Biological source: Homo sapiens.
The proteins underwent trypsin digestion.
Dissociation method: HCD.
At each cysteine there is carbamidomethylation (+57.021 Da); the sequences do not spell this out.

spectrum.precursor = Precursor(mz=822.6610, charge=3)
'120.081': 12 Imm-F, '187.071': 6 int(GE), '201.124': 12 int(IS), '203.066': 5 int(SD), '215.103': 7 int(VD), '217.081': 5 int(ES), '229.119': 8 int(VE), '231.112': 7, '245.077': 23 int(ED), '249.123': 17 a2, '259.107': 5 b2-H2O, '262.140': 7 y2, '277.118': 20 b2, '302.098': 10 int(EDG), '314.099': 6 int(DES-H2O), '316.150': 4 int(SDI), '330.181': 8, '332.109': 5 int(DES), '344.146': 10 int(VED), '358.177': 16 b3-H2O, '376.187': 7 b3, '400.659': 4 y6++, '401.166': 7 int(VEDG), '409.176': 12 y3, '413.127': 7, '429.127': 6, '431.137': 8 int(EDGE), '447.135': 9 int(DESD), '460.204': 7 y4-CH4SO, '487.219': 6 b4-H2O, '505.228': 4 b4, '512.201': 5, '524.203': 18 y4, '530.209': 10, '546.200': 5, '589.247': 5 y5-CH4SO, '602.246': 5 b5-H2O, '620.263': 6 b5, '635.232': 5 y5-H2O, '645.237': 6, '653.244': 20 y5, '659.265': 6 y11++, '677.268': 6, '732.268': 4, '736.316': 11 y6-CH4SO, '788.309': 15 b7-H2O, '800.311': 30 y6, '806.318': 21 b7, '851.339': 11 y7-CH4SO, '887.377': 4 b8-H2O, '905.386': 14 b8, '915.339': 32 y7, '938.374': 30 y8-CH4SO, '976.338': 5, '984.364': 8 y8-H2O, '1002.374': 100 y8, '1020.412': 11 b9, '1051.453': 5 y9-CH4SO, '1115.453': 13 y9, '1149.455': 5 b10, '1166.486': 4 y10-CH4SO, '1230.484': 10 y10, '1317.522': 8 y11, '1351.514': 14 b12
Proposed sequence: EFVEDGEVDESDISDFEDM(ox)DK 0.99
Theoretical neutral mass: 2464.9588 Da | Matched intensity: 90% | Backbone bonds with an ion: 17 of 20 | Protein match: Protein MAK16 homolog (MAK16, Q9BXY0) | Location: 219-239 | Taxon: Homo sapiens | Precursor neutral mass: 2464.961 Da